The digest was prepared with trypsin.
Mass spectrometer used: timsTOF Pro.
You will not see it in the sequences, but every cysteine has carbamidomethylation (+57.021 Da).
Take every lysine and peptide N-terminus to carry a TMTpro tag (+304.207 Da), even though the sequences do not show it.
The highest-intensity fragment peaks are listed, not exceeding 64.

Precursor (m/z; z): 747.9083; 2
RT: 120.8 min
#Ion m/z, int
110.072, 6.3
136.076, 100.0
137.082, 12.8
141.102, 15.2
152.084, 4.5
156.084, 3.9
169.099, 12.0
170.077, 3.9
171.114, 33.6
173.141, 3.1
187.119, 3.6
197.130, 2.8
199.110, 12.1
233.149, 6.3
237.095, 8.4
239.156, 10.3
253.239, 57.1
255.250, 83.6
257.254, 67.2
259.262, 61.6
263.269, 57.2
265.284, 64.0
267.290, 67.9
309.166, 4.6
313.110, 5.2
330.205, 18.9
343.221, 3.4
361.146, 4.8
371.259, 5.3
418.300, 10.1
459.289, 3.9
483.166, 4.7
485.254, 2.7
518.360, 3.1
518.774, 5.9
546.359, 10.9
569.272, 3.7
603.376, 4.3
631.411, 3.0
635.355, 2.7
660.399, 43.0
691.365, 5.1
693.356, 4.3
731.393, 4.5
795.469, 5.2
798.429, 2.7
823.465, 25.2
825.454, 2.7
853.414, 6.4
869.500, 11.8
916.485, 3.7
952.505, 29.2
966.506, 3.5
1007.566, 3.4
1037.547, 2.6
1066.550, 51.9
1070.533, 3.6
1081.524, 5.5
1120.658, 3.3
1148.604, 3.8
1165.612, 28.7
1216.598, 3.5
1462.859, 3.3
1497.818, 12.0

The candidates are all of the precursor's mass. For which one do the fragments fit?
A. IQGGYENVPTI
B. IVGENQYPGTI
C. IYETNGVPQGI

Answer A: IQGGYENVPTI. Matched b and y ions by option: 10 for A, 2 for B and 1 for C.

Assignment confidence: 0.99
Fragment ions: 233.149: y2, 330.205: y3, 418.300: b1, 546.359: b2, 603.376: b3, 660.399: b4, 823.465: b5, 952.505: b6, 1066.550: b7, 1165.612: b8, 1148.604: b8-NH3, 518.360: a2, 795.469: a5, 136.076: immonium Y